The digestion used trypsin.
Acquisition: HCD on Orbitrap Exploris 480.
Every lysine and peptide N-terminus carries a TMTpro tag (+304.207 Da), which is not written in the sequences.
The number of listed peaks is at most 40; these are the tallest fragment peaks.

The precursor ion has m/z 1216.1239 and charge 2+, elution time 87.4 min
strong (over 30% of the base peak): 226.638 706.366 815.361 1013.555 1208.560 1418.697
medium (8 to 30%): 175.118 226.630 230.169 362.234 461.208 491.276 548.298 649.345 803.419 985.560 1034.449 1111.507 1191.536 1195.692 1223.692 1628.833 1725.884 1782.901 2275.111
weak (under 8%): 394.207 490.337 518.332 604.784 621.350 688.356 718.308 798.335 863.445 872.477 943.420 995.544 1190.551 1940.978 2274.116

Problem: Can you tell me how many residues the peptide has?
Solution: The peptide has 23 residues.

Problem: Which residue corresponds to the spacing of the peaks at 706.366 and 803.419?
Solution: The distance between the peaks is 97.053, which fits the residue mass of proline (P), 97.053.

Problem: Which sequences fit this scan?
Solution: GEGTGPPLPLPPAQPGAEGGGDR, probability 99%

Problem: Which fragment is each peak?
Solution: [(175.12, "y1"), (362.23, "b1"), (394.21, "internal PPAQ"), (461.21, "y5"), (491.28, "b2"), (518.33, "internal PPLPL"), (548.30, "b3"), (604.78, "y13(2+)"), (621.35, "a4"), (649.35, "b4"), (688.36, "b5-H2O"), (706.37, "b5"), (718.31, "y8"), (798.34, "y9-NH3"), (803.42, "b6"), (815.36, "y9"), (863.45, "y18(2+)"), (943.42, "y10"), (985.56, "a8"), (995.54, "b8-H2O"), (1013.56, "b8"), (1111.51, "y12"), (1190.55, "y13-H2O"), (1191.54, "y13-NH3"), (1195.69, "a10"), (1208.56, "y13"), (1223.69, "b10"), (1418.70, "y15"), (1628.83, "y17"), (1725.88, "y18"), (1782.90, "y19"), (1940.98, "y21")]

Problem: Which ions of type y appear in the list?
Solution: y1, y5, y8, y9, y10, y12, y13, y15, y17, y18, y19 and y21.

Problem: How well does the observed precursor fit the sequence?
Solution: The calculated m/z equals 1216.1305; accordingly, the error equals -5.4 ppm.

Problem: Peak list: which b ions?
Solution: b1, b2, b3, b4, b5, b6, b8 and b10.